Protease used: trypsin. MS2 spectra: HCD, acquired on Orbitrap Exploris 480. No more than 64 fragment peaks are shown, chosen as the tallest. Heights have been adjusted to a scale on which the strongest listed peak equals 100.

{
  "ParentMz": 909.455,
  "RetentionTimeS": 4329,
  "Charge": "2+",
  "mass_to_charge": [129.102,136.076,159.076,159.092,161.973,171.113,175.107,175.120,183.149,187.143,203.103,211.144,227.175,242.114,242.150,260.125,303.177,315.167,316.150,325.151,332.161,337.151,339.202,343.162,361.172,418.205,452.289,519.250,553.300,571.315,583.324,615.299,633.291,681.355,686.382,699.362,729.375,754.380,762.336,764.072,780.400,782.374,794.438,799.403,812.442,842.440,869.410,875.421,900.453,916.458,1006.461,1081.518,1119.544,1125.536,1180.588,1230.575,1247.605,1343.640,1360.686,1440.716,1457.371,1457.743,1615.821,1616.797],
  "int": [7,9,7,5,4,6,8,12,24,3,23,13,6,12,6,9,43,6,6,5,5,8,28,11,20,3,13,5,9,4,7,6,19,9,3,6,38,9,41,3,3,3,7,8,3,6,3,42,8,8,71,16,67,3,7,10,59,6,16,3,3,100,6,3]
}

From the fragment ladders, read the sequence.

The precursor sits at m/z 909.455 with charge 2+, so the neutral mass is 1816.895 Da.

y-ion series, C-terminus onward, starting at 19.018 (water plus a proton):
y1 175.120: +156.102 = R
y2 303.177: +128.057 = Q
y3 418.205: +115.028 = D
y4 519.250: +101.045 = T
y5 633.291: +114.041 = N
y6 762.336: +129.045 = E
y7 875.421: +113.085 = L/I
y8 1006.461: +131.040 = M
y9 1119.544: +113.083 = L/I
y10 1247.605: +128.061 = Q
y11 1360.686: +113.081 = L/I
y12 1457.743: +97.057 = P
y14 1615.821: +158.078 = a gap that could be A + S, or G + T
MH+ minus the last y ion: 202.08 = a gap that could be A + M, or C + V, or T + T

Here is the b series, read from the N-terminus and starting from a proton (1.007):
b2 203.103: +202.096 = a gap that could be A + M, or C + V, or T + T
b3 260.125: +57.022 = G
b4 361.172: +101.047 = T
b6 571.315: +210.143 = a gap that could be L/I + P
b7 699.362: +128.047 = Q
b8 812.442: +113.080 = L/I

So far the sequence reads <gap 202.096>GTPLQLMLENTDQR, with masses in place of the unread parts. L stands for leucine or isoleucine, which have the same mass.

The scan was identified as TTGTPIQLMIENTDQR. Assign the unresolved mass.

Gap 202.096 -> TT (202.095)
Whole peptide: calculated 1816.899 Da, measured 1816.895.

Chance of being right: 99%
Assignments: y12 1457.743, y8 1006.461, y9 1119.544, y10 1247.605, y2 303.177, y7 875.421, y6 762.336, y12(2+) 729.375, int PIQ 339.202, int PI-CO 183.149, b2 203.103, b4 361.172, y5 633.291, y11 1360.686, int PI 211.144, int PIQL 452.289, b3-H2O 242.114, y1 175.120, b4-H2O 343.162, y10-NH3 1230.575, b3 260.125, b7-H2O 681.355, b6-H2O 553.300, a2 175.107, y14-H2O(2+) 799.403, precursor-H2O(2+) 900.453, int PIQLM 583.324, b8-H2O 794.438, int TG 159.076, b7 699.362, y10-H2O(2+) 615.299, y14 1615.821, int IQ 242.150, y4 519.250, b6 571.315, y3 418.205, b8 812.442, y12-NH3 1440.716